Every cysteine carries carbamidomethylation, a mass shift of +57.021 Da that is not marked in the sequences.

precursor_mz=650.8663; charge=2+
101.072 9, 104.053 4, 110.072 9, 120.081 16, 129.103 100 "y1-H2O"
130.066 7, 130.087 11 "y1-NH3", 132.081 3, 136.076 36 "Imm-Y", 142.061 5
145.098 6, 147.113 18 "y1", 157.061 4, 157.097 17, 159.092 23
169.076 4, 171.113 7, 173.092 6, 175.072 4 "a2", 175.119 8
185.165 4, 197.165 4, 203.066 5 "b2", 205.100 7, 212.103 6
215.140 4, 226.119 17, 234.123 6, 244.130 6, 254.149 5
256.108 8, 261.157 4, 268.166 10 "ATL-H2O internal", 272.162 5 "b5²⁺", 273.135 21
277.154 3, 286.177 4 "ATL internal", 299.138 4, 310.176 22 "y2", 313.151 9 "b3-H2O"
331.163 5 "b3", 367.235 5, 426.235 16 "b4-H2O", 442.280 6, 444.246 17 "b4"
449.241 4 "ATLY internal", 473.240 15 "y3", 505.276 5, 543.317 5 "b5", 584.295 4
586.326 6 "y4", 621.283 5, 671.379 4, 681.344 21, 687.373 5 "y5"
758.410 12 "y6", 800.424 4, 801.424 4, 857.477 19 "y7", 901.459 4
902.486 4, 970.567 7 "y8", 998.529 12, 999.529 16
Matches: {"SDKLVATLYYK": "fairly high, 90%"}
Modifications: none
Elemental formula: C61H97N13O18
Theoretical neutral mass: 1299.7075 Da
Error: +8.1 ppm
Bonds covered: 9 of 10
From protein: phosphoserine phosphatase (NCU02004, Q7SFM8)
Organism: Neurospora crassa

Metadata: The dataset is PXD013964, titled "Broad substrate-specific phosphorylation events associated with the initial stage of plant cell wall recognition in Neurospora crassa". In terms of species, the sample is from Neurospora crassa. Sample conditions: strain: FGSC 2489; genotype: wild type; medium: Vogel's salts, pre-grown on 2% sucrose; treatment: D-galacturonic acid + L-rhamnose; dose: 1 mM each; time: 2 minute. Proteins were cut into peptides with trypsin. The data come from Q Exactive.